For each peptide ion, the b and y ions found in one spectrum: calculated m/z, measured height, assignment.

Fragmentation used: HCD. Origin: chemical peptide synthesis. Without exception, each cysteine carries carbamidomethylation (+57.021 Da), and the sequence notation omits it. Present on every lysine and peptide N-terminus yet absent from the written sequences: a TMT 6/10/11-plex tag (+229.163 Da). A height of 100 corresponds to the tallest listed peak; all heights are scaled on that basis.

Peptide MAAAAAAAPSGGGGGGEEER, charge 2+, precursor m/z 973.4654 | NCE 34
175.119:26 <y1>
304.162:31 <y2>
361.211:53 <b1>
432.248:53 <b2>
433.204:10 <y3>
503.285:71 <b3>
574.322:75 <b4>
645.359:84 <b5>
676.290:5 <y6>
716.396:78 <b6>
733.311:4 <y7>
787.433:85 <b7>
790.333:5 <y8>
847.354:4 <y9>
858.471:94 <b8>
904.375:8 <y10>
991.408:7 <y11>
1042.555:3 <b10>
1088.460:100 <y12>
1159.497:43 <y13>
1230.535:41 <y14>
1270.641:3 <b14>
1301.572:43 <y15>
1372.609:40 <y16>
1443.646:30 <y17>
1513.727:4 <b17>
1514.683:21 <y18>
1585.720:24 <y19>
1642.769:3 <b18>

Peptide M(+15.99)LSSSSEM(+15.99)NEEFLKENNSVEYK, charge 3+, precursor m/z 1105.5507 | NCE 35
376.276:82 <y1>
377.206:43 <b1>
384.229:2 <y4++>
490.290:20 <b2>
539.339:100 <y2>
577.322:16 <b3>
664.354:11 <b4>
668.382:74 <y3>
751.386:10 <b5>
767.450:26 <y4>
784.938:48 <y9++>
838.418:9 <b6>
841.480:27 <y10++>
854.482:45 <y5>
915.014:62 <y11++>
967.460:21 <b7>
968.525:34 <y6>
979.535:45 <y12++>
1044.057:17 <y13++>
1052.521:14 <b14++>
1082.568:61 <y7>
1101.078:21 <y14++>
1117.042:5 <b15++>
1174.596:7 <y15++>
1211.611:76 <y8>
1274.601:3 <b18++>
1282.633:7 <y17++>
1326.149:5 <y18++>
1357.581:3 <b10>
1369.665:7 <y19++>
1413.181:4 <y20++>
1469.723:5 <y21++>
1568.868:18 <y9>
1681.953:5 <y10>
1829.021:4 <y11>

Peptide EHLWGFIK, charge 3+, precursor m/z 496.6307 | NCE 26
245.184:1 <y2++>
248.639:17 <b2++>
305.182:10 <b3++>
359.213:18 <b1>
376.276:70 <y1>
398.221:15 <b4++>
426.732:75 <b5++>
489.360:55 <y2>
496.272:100 <b2>
496.810:3 <y6++>
500.266:5 <b6++>

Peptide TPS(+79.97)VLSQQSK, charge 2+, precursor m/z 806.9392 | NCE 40
331.218:100 <b1>
376.276:52 <y1>
463.308:39 <y2>
591.366:29 <y3>
719.425:14 <y4>
806.457:49 <y5>
919.541:15 <y6>
1018.609:5 <y7>

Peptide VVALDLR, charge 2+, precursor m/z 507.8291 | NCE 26
175.119:4 <y1>
288.203:100 <y2>
329.239:4 <b1>
428.307:2 <b2>
499.344:2 <b3>
612.428:2 <b4>
686.420:2 <y6>
727.455:95 <b5>
840.539:2 <b6>

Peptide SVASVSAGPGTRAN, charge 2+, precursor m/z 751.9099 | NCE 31
133.061:7 <y1>
317.202:67 <b1>
416.271:69 <b2>
461.247:7 <y4>
465.244:11 <y10++>
487.308:65 <b3>
574.340:61 <b4>
615.321:28 <y6>
650.365:100 <b12++>
672.342:45 <y7>
673.408:54 <b5>
685.883:89 <b13++>
760.440:50 <b6>
830.411:59 <y9>
831.477:59 <b7>
888.499:50 <b8>
929.480:25 <y10>
1016.512:35 <y11>
1087.549:54 <y12>
1143.621:8 <b11>
1186.617:27 <y13>

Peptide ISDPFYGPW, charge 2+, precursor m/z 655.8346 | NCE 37
205.097:9 <y1>
302.150:66 <y2>
343.254:13 <b1>
359.171:14 <y3>
430.286:9 <b2>
545.313:100 <b3>
642.366:17 <b4>
789.434:44 <b5>
952.498:14 <b6>
1009.519:16 <b7>

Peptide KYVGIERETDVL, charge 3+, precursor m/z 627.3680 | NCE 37
132.102:44 <y1>
231.170:22 <y2>
294.218:78 <b1++>
375.749:100 <b2++>
425.284:72 <b3++>
453.794:72 <b4++>
510.336:72 <b5++>
574.858:83 <b6++>
587.428:22 <b1>
652.908:6 <b7++>
732.389:28 <y6>
767.953:11 <b9++>
825.467:89 <b10++>
875.001:11 <b11++>
906.581:6 <b4>
974.515:11 <y8>
1031.537:50 <y9>
1130.605:28 <y10>
1293.668:28 <y11>

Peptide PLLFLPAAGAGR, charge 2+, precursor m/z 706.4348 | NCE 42
175.119:77 <y1>
232.140:10 <y2>
300.167:3 <y7++>
303.178:7 <y3>
327.223:10 <b1>
360.199:16 <y4>
431.236:15 <y5>
440.307:100 <b2>
502.273:6 <y6>
543.327:6 <y11++>
553.391:87 <b3>
599.326:65 <y7>
700.460:73 <b4>
712.410:23 <y8>
813.544:41 <b5>
859.478:33 <y9>
972.562:21 <y10>
981.633:3 <b7>
1052.671:2 <b8>
1085.647:10 <y11>
1109.692:1 <b9>

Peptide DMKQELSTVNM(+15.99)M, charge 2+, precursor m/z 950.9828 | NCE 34
297.094:17 <y2>
345.197:25 <b1>
411.137:19 <y3>
476.238:5 <b2>
602.344:44 <b6++>
645.860:66 <b7++>
696.384:84 <b8++>
745.918:51 <b9++>
802.940:100 <b10++>
833.496:8 <b3>
876.457:9 <b11++>
961.554:8 <b4>
1090.597:21 <b5>
1203.681:12 <b6>
1290.713:10 <b7>
1391.760:9 <b8>
1490.829:8 <b9>
1604.872:3 <b10>